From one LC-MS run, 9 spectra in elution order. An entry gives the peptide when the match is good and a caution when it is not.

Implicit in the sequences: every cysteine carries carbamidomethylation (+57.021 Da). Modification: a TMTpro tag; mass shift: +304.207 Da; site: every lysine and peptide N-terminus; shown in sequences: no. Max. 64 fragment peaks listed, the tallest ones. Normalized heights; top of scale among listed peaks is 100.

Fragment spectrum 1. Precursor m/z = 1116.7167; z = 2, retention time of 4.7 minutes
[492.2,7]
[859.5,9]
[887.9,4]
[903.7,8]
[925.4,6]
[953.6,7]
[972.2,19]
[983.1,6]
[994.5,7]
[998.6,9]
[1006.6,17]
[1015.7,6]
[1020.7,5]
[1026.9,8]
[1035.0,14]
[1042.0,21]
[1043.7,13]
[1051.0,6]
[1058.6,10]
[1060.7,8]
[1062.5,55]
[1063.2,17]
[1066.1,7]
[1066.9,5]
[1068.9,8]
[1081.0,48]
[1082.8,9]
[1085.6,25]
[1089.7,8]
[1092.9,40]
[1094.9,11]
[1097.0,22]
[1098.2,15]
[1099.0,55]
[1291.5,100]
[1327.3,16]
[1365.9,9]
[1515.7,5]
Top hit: unassigned

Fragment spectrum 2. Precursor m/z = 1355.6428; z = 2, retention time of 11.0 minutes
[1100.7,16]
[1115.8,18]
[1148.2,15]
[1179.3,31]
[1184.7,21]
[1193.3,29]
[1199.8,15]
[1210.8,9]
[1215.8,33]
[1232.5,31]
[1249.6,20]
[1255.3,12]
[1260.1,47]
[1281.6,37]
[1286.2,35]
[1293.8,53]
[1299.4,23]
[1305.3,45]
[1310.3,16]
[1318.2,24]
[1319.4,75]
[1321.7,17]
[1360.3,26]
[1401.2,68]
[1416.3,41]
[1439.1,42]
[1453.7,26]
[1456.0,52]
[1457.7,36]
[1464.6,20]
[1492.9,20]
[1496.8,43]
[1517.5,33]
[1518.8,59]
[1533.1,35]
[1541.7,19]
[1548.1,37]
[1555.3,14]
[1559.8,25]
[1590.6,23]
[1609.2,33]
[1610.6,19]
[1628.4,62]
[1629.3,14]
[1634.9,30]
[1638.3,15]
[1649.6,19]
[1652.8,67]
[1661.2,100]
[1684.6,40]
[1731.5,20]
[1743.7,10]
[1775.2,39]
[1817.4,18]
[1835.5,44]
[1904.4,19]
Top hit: none found

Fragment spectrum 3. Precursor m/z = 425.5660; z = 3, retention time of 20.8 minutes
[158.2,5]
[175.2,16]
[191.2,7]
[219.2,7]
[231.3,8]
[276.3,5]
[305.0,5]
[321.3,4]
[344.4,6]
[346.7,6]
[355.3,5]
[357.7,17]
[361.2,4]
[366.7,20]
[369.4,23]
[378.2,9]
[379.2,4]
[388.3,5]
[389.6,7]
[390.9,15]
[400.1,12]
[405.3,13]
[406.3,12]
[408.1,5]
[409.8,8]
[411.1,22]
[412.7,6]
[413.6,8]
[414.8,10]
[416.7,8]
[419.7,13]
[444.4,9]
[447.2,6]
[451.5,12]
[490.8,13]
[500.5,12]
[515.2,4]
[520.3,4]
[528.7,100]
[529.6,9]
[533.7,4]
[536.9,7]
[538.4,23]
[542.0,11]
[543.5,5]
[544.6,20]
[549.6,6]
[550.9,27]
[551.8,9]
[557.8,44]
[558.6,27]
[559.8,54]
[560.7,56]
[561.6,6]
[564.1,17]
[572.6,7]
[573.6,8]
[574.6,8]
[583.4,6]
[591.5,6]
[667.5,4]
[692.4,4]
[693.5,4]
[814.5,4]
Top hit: RFEDFTR (confidence 0.55)
Interpreted peaks:
y1	175.2
y2	276.3
y4	538.4
y6	814.5
b1 2+	231.3
b3 2+	369.4
b5 2+	500.5
b6 2+	550.9
y3-H2O	405.3
b6-H2O 2+	542.0
prec-H2O 3+	419.7

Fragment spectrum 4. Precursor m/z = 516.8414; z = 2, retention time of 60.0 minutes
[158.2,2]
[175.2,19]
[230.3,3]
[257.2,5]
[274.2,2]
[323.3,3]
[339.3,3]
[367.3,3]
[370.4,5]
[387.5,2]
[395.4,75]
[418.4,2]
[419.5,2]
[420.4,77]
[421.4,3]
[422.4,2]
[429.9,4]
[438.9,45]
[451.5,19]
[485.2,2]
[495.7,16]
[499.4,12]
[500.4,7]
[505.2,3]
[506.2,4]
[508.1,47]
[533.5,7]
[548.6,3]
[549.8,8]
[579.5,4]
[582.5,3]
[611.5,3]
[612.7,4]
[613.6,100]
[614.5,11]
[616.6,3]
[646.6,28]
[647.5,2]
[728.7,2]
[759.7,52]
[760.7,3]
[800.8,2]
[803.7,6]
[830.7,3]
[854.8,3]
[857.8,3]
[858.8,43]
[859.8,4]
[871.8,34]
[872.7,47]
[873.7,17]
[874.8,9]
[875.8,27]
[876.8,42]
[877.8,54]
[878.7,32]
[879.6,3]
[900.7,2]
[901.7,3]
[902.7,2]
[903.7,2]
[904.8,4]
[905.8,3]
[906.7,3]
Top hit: unidentified

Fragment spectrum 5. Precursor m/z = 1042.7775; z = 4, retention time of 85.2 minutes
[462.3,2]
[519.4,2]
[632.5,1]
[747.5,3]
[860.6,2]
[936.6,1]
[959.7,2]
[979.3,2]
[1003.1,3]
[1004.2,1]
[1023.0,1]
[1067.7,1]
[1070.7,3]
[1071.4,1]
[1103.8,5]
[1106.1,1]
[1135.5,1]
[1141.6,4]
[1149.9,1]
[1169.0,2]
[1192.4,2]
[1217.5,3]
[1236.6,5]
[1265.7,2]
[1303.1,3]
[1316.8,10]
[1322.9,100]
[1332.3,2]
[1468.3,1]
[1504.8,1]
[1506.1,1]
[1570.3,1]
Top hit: none found

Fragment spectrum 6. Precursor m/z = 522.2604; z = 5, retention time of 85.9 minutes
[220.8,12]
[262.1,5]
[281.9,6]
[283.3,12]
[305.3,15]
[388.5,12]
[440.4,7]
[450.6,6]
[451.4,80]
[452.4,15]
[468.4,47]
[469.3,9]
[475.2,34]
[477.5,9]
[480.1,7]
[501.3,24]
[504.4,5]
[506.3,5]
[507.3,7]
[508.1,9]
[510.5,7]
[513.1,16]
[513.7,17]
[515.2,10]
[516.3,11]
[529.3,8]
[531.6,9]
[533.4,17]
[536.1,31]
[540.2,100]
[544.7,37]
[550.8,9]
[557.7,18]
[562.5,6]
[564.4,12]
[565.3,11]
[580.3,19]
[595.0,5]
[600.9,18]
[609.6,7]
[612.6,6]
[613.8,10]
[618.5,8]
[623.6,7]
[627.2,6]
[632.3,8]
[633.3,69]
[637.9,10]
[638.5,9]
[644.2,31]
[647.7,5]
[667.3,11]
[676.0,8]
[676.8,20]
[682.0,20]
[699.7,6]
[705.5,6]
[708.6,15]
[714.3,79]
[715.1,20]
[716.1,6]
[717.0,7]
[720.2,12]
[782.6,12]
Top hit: none found

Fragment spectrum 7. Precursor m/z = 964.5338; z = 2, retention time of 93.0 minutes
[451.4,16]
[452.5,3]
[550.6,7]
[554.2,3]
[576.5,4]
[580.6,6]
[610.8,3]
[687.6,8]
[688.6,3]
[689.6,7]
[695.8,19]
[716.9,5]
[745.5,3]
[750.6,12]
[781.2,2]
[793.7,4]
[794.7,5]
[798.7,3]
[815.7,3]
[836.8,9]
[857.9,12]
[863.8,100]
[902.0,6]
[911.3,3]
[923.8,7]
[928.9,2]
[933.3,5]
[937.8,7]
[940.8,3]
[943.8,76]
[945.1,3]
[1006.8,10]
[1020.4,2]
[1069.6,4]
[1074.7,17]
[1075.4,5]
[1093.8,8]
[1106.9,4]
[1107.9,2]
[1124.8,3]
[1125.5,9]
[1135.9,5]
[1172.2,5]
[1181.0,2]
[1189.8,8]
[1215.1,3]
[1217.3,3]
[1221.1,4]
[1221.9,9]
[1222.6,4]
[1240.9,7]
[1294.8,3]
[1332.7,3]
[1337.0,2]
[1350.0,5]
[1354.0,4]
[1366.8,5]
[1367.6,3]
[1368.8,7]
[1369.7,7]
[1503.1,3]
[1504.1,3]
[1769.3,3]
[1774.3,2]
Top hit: no peptide assigned

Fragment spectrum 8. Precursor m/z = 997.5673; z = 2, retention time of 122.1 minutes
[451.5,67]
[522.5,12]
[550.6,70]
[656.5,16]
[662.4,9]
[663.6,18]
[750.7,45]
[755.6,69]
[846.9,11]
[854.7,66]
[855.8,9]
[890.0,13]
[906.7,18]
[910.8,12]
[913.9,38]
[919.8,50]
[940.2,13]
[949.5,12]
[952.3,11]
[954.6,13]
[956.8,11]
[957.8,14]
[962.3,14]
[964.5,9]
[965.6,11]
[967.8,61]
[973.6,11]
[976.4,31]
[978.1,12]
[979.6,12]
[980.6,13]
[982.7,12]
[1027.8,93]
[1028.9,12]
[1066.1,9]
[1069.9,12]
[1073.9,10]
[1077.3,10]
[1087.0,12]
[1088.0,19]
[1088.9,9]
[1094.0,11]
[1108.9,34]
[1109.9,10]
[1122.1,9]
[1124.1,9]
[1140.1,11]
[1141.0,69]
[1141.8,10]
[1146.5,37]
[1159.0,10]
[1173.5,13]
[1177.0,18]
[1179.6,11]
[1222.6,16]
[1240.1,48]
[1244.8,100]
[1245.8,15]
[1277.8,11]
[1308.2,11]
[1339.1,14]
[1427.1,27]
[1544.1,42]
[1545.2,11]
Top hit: not identified

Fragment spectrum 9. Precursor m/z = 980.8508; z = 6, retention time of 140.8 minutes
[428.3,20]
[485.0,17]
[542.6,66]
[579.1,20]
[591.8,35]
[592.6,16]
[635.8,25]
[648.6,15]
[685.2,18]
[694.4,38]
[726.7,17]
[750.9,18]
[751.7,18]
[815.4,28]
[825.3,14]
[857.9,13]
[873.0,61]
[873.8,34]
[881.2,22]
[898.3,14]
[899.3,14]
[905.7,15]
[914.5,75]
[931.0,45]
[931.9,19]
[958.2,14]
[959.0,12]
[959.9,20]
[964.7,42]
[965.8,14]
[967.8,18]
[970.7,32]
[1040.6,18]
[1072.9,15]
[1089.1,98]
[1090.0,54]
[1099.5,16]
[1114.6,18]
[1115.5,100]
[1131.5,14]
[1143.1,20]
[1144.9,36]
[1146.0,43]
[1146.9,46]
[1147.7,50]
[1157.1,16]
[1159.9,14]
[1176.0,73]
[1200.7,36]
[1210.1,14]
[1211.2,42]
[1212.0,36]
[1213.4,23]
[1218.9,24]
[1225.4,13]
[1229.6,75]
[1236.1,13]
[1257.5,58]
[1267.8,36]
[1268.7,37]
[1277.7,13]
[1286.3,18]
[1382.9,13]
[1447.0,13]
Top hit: no peptide assigned

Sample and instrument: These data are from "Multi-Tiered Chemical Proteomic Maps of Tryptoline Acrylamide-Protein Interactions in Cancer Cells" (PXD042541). Origin (species): Homo sapiens. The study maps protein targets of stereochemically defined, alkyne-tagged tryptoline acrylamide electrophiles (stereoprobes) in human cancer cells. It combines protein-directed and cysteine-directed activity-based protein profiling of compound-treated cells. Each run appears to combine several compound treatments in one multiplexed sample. Conditions of this sample: strain: Ramos; material: cells. Proteins were proteolysed with trypsin. Frag. method: CID. Fragment tolerance: 0.5 m/z.